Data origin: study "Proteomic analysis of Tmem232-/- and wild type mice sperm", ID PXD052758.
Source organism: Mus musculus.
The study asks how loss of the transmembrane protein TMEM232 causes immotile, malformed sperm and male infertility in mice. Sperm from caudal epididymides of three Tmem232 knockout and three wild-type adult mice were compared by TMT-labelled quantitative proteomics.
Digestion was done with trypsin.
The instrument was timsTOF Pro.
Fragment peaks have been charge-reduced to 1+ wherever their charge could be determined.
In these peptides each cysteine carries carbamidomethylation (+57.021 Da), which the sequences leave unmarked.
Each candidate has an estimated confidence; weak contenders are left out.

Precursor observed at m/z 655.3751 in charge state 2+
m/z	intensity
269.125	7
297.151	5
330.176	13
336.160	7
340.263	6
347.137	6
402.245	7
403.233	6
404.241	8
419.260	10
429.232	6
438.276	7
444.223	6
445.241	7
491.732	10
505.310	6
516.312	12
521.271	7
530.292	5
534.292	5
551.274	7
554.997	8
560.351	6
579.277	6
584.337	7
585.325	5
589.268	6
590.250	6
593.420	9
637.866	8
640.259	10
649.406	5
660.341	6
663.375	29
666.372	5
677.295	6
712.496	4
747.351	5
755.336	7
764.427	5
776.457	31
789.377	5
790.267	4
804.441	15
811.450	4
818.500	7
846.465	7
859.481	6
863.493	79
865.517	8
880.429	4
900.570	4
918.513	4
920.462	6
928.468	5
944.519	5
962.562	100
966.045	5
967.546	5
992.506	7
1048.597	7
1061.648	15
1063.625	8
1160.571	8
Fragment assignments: y3 (403.233), y4 (516.312), y5 (663.375), y6 (776.457), y7 (863.493), y8 (962.562), y9 (1061.648), b5 (534.292), y7-NH3 (846.465), b3-H2O (330.176)
Best match: FTVVSLFLVER
Estimated confidence: 99%
Modified residues: none
Elemental formula: C63H100N14O16
Precursor mass error: -6.5 ppm
Intensity explained: 46%
Bonds covered: 7 of 10
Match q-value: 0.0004
Neutral mass: 1308.736 Da
Termini: one end was not made by the enzyme
Residues whose order the peaks leave open: F1-T2, V9-R11